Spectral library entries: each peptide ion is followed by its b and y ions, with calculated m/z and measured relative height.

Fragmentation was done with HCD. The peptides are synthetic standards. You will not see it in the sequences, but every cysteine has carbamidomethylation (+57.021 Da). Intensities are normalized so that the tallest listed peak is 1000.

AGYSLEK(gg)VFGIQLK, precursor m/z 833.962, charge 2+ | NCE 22
<peaks>
peak_mz=147.113 i=290 ion=y1
peak_mz=260.197 i=210 ion=y2
peak_mz=379.161 i=180 ion=b4
peak_mz=388.255 i=620 ion=y3
peak_mz=501.340 i=160 ion=y4
peak_mz=558.361 i=1000 ion=y5
peak_mz=621.288 i=300 ion=b6
peak_mz=644.885 i=190 ion=y10(2+)
peak_mz=688.401 i=600 ion=y11(2+)
peak_mz=704.367 i=150 ion=b12(2+)
peak_mz=705.429 i=790 ion=y6
peak_mz=760.909 i=390 ion=b13(2+)
peak_mz=798.443 i=190 ion=y13(2+)
peak_mz=804.498 i=580 ion=y7
peak_mz=863.426 i=350 ion=b7
peak_mz=962.494 i=890 ion=b8
peak_mz=1046.636 i=490 ion=y8
peak_mz=1109.563 i=870 ion=b9
peak_mz=1175.678 i=660 ion=y9
peak_mz=1279.668 i=650 ion=b11
peak_mz=1288.762 i=230 ion=y10
peak_mz=1407.727 i=270 ion=b12
peak_mz=1520.811 i=250 ion=b13
</peaks>

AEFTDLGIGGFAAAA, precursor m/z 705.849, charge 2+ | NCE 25
<peaks>
peak_mz=161.092 i=1000 ion=y2
peak_mz=201.087 i=570 ion=b2
peak_mz=232.129 i=230 ion=y3
peak_mz=303.166 i=130 ion=y4
peak_mz=348.155 i=230 ion=b3
peak_mz=449.203 i=160 ion=b4
peak_mz=450.235 i=50 ion=y5
peak_mz=507.256 i=40 ion=y6
peak_mz=564.278 i=560 ion=y7
peak_mz=677.314 i=540 ion=b6
peak_mz=847.420 i=610 ion=b8
peak_mz=904.441 i=90 ion=b9
peak_mz=961.463 i=160 ion=b10
peak_mz=962.494 i=100 ion=y11
peak_mz=1063.542 i=40 ion=y12
peak_mz=1108.531 i=230 ion=b11
peak_mz=1179.568 i=340 ion=b12
peak_mz=1250.605 i=310 ion=b13
</peaks>

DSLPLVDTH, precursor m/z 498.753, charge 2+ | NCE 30
<peaks>
peak_mz=156.077 i=80 ion=y1
peak_mz=203.066 i=170 ion=b2
peak_mz=257.124 i=170 ion=y2
peak_mz=316.150 i=40 ion=b3
peak_mz=341.182 i=800 ion=y6(2+)
peak_mz=372.151 i=120 ion=y3
peak_mz=397.724 i=130 ion=y7(2+)
peak_mz=471.220 i=180 ion=y4
peak_mz=526.287 i=90 ion=b5
peak_mz=584.304 i=140 ion=y5
peak_mz=681.357 i=1000 ion=y6
peak_mz=794.441 i=20 ion=y7
</peaks>

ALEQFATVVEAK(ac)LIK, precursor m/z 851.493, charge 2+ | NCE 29
<peaks>
peak_mz=147.113 i=110 ion=y1
peak_mz=185.128 i=390 ion=b2
peak_mz=260.197 i=70 ion=y2
peak_mz=314.171 i=200 ion=b3
peak_mz=373.281 i=110 ion=y3
peak_mz=442.230 i=220 ion=b4
peak_mz=543.386 i=150 ion=y4
peak_mz=589.298 i=200 ion=b5
peak_mz=614.424 i=220 ion=y5
peak_mz=660.335 i=100 ion=b6
peak_mz=694.911 i=30 ion=y12(2+)
peak_mz=743.466 i=310 ion=y6
peak_mz=761.383 i=50 ion=b7
peak_mz=842.535 i=850 ion=y7
peak_mz=860.451 i=40 ion=b8
peak_mz=941.603 i=470 ion=y8
peak_mz=1042.651 i=880 ion=y9
peak_mz=1113.688 i=1000 ion=y10
peak_mz=1260.756 i=570 ion=y11
peak_mz=1388.815 i=140 ion=y12
peak_mz=1517.857 i=50 ion=y13
</peaks>

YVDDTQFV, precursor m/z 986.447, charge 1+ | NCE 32
<peaks>
peak_mz=118.086 i=250 ion=y1
peak_mz=263.139 i=1000 ion=b2
peak_mz=265.155 i=130 ion=y2
peak_mz=378.166 i=540 ion=b3
peak_mz=493.193 i=460 ion=b4
peak_mz=594.241 i=430 ion=b5
peak_mz=722.299 i=130 ion=b6
</peaks>

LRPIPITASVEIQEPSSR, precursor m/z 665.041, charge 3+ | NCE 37
<peaks>
peak_mz=175.119 i=130 ion=y1
peak_mz=223.622 i=60 ion=y4(2+)
peak_mz=262.151 i=30 ion=y2
peak_mz=270.192 i=80 ion=b2
peak_mz=289.195 i=270 ion=b5(2+)
peak_mz=345.737 i=20 ion=b6(2+)
peak_mz=349.183 i=60 ion=y3
peak_mz=352.172 i=10 ion=y6(2+)
peak_mz=367.245 i=10 ion=b3
peak_mz=396.261 i=170 ion=b7(2+)
peak_mz=431.779 i=40 ion=b8(2+)
peak_mz=446.236 i=1000 ion=y4
peak_mz=475.295 i=60 ion=b9(2+)
peak_mz=480.329 i=400 ion=b4
peak_mz=575.278 i=370 ion=y5
peak_mz=577.382 i=10 ion=b5
peak_mz=589.351 i=10 ion=b11(2+)
peak_mz=690.466 i=450 ion=b6
peak_mz=703.337 i=540 ion=y6
peak_mz=791.514 i=140 ion=b7
peak_mz=816.421 i=430 ion=y7
peak_mz=862.551 i=110 ion=b8
peak_mz=945.464 i=480 ion=y8
peak_mz=949.583 i=190 ion=b9
peak_mz=1044.532 i=90 ion=y9
peak_mz=1048.651 i=50 ion=b10
peak_mz=1131.564 i=100 ion=y10
peak_mz=1177.694 i=280 ion=b11
peak_mz=1202.601 i=30 ion=y11
peak_mz=1290.778 i=20 ion=b12
peak_mz=1303.649 i=30 ion=y12
</peaks>